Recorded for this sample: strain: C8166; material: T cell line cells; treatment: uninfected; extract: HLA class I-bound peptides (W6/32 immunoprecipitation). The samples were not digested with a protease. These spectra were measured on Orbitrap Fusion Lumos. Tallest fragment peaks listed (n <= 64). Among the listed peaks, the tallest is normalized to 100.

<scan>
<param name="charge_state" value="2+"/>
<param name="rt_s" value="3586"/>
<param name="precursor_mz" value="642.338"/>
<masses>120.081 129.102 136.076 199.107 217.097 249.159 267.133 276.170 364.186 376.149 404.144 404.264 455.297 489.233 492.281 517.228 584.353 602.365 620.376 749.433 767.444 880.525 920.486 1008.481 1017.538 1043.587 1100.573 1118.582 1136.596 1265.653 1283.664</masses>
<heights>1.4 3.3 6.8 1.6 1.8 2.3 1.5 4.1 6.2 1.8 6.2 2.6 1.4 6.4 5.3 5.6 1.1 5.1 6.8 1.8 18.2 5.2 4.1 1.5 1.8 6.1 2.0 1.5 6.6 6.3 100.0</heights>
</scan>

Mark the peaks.
267.133 y2 | 364.186 y3 | 492.281 y4 | 620.376 y5 | 767.444 y6 | 880.525 y7 | 1043.587 y8 | 404.144 b3 | 517.228 b4 | 920.486 b7 | 1017.538 b8 | 1118.582 b9 | 602.365 y5-18 | 749.433 y6-18 | 1100.573 b9-18 | 376.149 a3 | 489.233 a4 | 1283.664 p | 404.264 internal FKK | 455.297 internal KKPT | 120.081 F immonium | 136.076 Y immonium

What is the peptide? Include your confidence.
(-17.03)-QEYIFKKPTF 0.99

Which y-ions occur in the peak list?
y2, y3, y4, y5, y6, y7 and y8.